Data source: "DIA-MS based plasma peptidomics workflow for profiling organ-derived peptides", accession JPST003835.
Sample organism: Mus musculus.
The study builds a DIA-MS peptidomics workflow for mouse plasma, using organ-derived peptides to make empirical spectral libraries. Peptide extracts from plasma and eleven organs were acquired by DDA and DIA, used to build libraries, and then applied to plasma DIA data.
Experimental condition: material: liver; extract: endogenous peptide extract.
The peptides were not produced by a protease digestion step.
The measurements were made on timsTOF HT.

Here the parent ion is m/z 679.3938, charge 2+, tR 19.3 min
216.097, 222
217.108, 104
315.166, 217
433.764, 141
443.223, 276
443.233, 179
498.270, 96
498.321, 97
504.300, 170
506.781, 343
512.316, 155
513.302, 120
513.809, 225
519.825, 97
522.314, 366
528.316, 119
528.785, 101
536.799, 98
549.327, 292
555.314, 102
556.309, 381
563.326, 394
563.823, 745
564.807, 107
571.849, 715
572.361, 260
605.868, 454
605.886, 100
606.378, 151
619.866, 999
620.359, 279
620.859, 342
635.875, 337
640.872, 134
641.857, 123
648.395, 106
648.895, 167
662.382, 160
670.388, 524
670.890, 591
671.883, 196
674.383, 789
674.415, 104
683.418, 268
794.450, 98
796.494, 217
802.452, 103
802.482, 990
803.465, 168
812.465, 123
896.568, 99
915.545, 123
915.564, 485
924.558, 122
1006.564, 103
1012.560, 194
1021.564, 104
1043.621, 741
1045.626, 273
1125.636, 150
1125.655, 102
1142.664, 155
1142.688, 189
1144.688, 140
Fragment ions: 216.10 b2, 315.17 b3, 443.22 b4, 498.27 b9-NH3++, 506.78 b9++, 513.30 y9-H2O++, 522.31 y9++, 528.32 a5, 556.31 b5, 563.33 b10++, 571.85 y10++, 619.87 b11++, 635.88 y11++, 670.39 prec-H2O++, 670.89 prec-H2O++ isotope, 674.38 y6, 802.48 y7, 915.56 y8, 1012.56 b9, 1043.62 y9, 1125.64 b10, 1125.66 y10-NH3, 1142.69 y10
Peptide call: SQVQLKGRDLLT - confident, 99%
PTMs: none | Calculated monoisotopic mass: 1356.7725 Da | Backbone bonds with an ion: 9 of 11 | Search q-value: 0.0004 | From protein: Ornithine transcarbamylase, mitochondrial (Otc, P11725) | Protein positions: 33-44 | Organism: Mus musculus | Stretches of unproven order: G7-D9